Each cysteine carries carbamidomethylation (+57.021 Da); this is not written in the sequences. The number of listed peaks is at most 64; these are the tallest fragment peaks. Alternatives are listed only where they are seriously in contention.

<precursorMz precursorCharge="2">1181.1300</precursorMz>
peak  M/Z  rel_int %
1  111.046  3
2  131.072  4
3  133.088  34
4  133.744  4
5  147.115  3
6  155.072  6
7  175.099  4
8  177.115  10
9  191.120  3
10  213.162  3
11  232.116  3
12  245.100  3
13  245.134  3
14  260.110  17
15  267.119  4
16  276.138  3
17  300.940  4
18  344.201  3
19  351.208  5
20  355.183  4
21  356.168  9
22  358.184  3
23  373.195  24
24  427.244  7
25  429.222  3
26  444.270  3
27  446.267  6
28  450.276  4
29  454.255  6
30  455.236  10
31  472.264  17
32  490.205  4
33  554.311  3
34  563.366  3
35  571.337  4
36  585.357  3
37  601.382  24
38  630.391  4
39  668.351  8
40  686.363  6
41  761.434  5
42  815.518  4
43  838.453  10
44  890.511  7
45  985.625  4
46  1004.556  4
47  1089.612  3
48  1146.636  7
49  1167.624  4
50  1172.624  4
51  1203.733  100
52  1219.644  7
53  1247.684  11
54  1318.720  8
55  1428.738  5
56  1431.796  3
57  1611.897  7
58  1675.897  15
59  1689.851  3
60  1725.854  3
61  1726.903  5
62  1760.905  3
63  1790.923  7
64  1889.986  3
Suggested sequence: QMLVVDPM(+15.99)LATGGSAIMAIDALK
Estimated confidence: 0.99
Monoisotopic mass: 2360.2154 Da
Error: +12.7 ppm
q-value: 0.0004
Source protein: Uracil phosphoribosyltransferase (upp, A0A2R7ZYI6)
Taxon: Carnobacterium divergens
Measured neutral mass: 2360.245 Da
Order not shown by the fragments: Q1-M2, P7-M8, G13-I16, A18-I19, D20-L22
Marked peaks: 147.115 (y1) | 232.116 (a2) | 260.110 (b2) | 355.183 (b3-H2O) | 356.168 (b3-NH3) | 358.184 (internal-PM(+15.99)L) | 373.195 (b3) | 429.222 (internal-PM(+15.99)LA) | 444.270 (a4) | 446.267 (y4) | 454.255 (b4-H2O) | 455.236 (b4-NH3) | 472.264 (b4) | 554.311 (b5-NH3) | 571.337 (b5) | 630.391 (y6) | 668.351 (b6-H2O) | 686.363 (b6) | 761.434 (y7) | 838.453 (y17²⁺) | 1089.612 (y11) | 1146.636 (y12) | 1172.624 (parent-NH3²⁺) | 1247.684 (y13) | 1318.720 (y14) | 1431.796 (y15) | 1611.897 (y17-CH4SO) | 1675.897 (y17) | 1790.923 (y18) | 1889.986 (y19)
Probably mixed in: MQTEIANFNFYNPTEIVFGK (2+), giving 351.208 (y3) | 450.276 (y4) | 490.205 (b4) | 563.366 (y5) | 890.511 (y8) | 1004.556 (y9) | 1167.624 (y10) | 1428.738 (y12) | 1689.851 (y14)

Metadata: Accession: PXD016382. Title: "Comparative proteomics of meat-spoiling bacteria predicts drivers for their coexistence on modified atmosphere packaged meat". Experimental condition: material: bacterial cells; medium: meat simulation medium; time: exponential growth phase. Digestion: trypsin. Fragmentation: HCD; instrument: Q Exactive HF-X.